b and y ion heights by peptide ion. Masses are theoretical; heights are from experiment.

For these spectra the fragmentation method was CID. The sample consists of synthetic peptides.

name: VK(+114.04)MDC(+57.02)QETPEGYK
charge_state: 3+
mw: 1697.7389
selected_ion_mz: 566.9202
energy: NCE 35
productMz: [294.644, 297.150, 310.176, 342.214, 347.674, 367.198, 374.659, 412.195, 438.689, 473.254, 476.225, 496.240, 503.210, 553.734, 556.240, 588.281, 593.293, 602.260, 613.753, 666.782, 679.274, 694.341, 695.292, 748.312, 776.824, 800.343, 823.383, 876.370, 951.442, 1005.413, 1106.460]
I: [1, 16, 2, 21, 13, 10, 16, 3, 37, 6, 13, 4, 100, 58, 17, 10, 72, 1, 2, 4, 11, 80, 23, 19, 39, 3, 43, 8, 4, 4, 2]
ann: ["b4^2+", "y5^2+", "y2", "b2", "y6^2+", "y3", "b5^2+", "y7^2+", "b6^2+", "b3", "y8^2+", "y4", "b7^2+", "b8^2+", "y9^2+", "b4", "y5", "b9^2+", "y10^2+", "b10^2+", "y11^2+", "y6", "b11^2+", "b5", "b12^2+", "y12^2+", "y7", "b6", "y8", "b7", "b8"]

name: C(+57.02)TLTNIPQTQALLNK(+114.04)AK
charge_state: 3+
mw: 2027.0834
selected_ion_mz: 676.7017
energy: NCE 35
productMz: [218.150, 262.086, 344.211, 375.170, 436.272, 460.288, 476.217, 500.301, 550.825, 574.331, 590.260, 663.380, 687.415, 703.344, 719.922, 776.944, 800.499, 827.468, 871.536, 884.010, 905.978, 928.456, 934.534, 941.496, 999.595, 1100.642, 1157.562, 1228.701, 1325.754, 1341.683]
I: [1, 7, 2, 9, 2, 7, 7, 8, 8, 28, 17, 100, 34, 31, 13, 12, 21, 39, 23, 80, 24, 5, 4, 9, 7, 6, 1, 4, 2, 1]
ann: ["y2", "b2", "y5^2+", "b3", "y7^2+", "y3", "b4", "y8^2+", "y9^2+", "y4", "b5", "y11^2+", "y5", "b6", "y12^2+", "y13^2+", "y6", "y14^2+", "y7", "y15^2+", "b15^2+", "b8", "y16^2+", "b16^2+", "y8", "y9", "b10", "y10", "y11", "b12"]

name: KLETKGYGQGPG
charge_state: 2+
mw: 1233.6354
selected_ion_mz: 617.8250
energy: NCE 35
productMz: [173.092, 230.114, 242.186, 358.172, 371.229, 415.194, 439.243, 472.277, 497.235, 503.272, 531.783, 553.777, 578.257, 580.309, 600.372, 635.278, 657.393, 763.373, 820.456, 864.421, 877.478, 993.464, 1005.536, 1062.558, 1106.548]
I: [2, 34, 12, 6, 26, 17, 1, 14, 2, 6, 8, 7, 13, 14, 100, 28, 8, 29, 47, 82, 19, 100, 67, 52, 97]
ann: ["y2", "y3", "b2", "y4", "b3", "y5", "b8^2+", "b4", "y10^2+", "b9^2+", "b10^2+", "y11^2+", "y6", "b11^2+", "b5", "y7", "b6", "y8", "b7", "y9", "b8", "y10", "b9", "b10", "y11"]

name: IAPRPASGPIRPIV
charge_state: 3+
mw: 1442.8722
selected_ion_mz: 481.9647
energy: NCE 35
productMz: [219.645, 242.666, 268.171, 303.690, 347.734, 375.716, 376.245, 419.761, 424.243, 438.282, 484.324, 503.806, 558.835, 597.408, 606.372, 607.362, 630.383, 665.901, 693.404, 694.461, 750.426, 751.482, 838.515, 960.562]
I: [4, 16, 20, 13, 85, 23, 41, 38, 16, 10, 41, 3, 4, 8, 35, 14, 3, 5, 22, 100, 37, 25, 8, 4]
ann: ["b4^2+", "y4^2+", "b5^2+", "b6^2+", "y6^2+", "b8^2+", "y7^2+", "y8^2+", "b9^2+", "b4", "y4", "y10^2+", "b11^2+", "y5", "b6", "b12^2+", "y12^2+", "y13^2+", "b7", "y6", "b8", "y7", "y8", "b10"]

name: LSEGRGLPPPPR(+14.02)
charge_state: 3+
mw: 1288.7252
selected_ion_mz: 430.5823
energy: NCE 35
productMz: [189.135, 201.123, 240.650, 289.176, 357.201, 374.229, 383.240, 387.187, 405.727, 454.253, 480.293, 480.791, 545.312, 577.346, 588.828, 600.310, 713.394]
I: [1, 4, 5, 100, 30, 1, 8, 1, 28, 6, 26, 6, 17, 26, 13, 4, 38]
ann: ["y1", "b2", "y4^2+", "y5^2+", "b7^2+", "y7^2+", "y3", "b4", "b8^2+", "b9^2+", "y4", "y9^2+", "y10^2+", "y5", "y11^2+", "b6", "b7"]

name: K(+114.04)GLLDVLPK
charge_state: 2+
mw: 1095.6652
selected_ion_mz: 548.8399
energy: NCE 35
productMz: [244.166, 300.167, 357.250, 399.260, 413.251, 456.318, 475.787, 526.335, 571.345, 641.362, 684.429, 740.430, 797.513, 853.514, 854.535, 950.567]
I: [63, 9, 18, 2, 33, 52, 1, 26, 23, 45, 33, 20, 23, 100, 44, 3]
ann: ["y2", "b2", "y3", "y7^2+", "b3", "y4", "b8^2+", "b4", "y5", "b5", "y6", "b6", "y7", "b7", "y8", "b8"]

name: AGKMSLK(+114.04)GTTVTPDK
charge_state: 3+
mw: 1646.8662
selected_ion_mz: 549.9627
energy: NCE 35
productMz: [230.624, 238.120, 257.161, 262.140, 280.158, 294.662, 330.682, 359.193, 381.206, 388.201, 409.716, 415.731, 444.242, 460.240, 475.233, 494.766, 530.785, 559.309, 587.327, 588.317, 594.824, 630.843, 645.348, 660.356, 693.874, 696.364, 751.388, 760.411, 761.404, 788.922, 818.425, 830.455, 887.477, 988.524]
I: [3, 1, 12, 5, 1, 2, 2, 66, 4, 24, 2, 82, 30, 62, 25, 47, 100, 43, 15, 75, 23, 14, 31, 77, 7, 13, 32, 12, 36, 7, 80, 19, 10, 3]
ann: ["y4^2+", "b5^2+", "b3", "y2", "y5^2+", "b6^2+", "y6^2+", "y3", "y7^2+", "b4", "y8^2+", "b7^2+", "b8^2+", "y4", "b5", "b9^2+", "y9^2+", "y5", "y10^2+", "b6", "b11^2+", "y11^2+", "b12^2+", "y6", "b13^2+", "y12^2+", "b14^2+", "y13^2+", "y7", "y14^2+", "y8", "b7", "b8", "b9"]

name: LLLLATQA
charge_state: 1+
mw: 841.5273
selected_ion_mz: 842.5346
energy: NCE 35
productMz: [319.161, 340.259, 390.198, 453.344, 503.282, 524.381, 616.366, 625.428, 753.487]
I: [3, 7, 5, 8, 10, 38, 13, 40, 100]
ann: ["y3", "b3", "y4", "b4", "y5", "b5", "y6", "b6", "b7"]

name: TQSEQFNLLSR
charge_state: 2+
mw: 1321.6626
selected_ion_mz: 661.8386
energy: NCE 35
productMz: [230.114, 262.151, 317.146, 375.235, 446.188, 488.319, 547.285, 574.247, 602.362, 611.315, 721.315, 749.430, 835.358, 877.489, 948.442, 1006.532, 1061.526, 1093.564, 1148.558]
I: [17, 14, 4, 17, 4, 11, 3, 6, 23, 4, 5, 29, 3, 24, 8, 16, 9, 100, 3]
ann: ["b2", "y2", "b3", "y3", "b4", "y4", "y9^2+", "b5", "y5", "y10^2+", "b6", "y6", "b7", "y7", "b8", "y8", "b9", "y9", "b10"]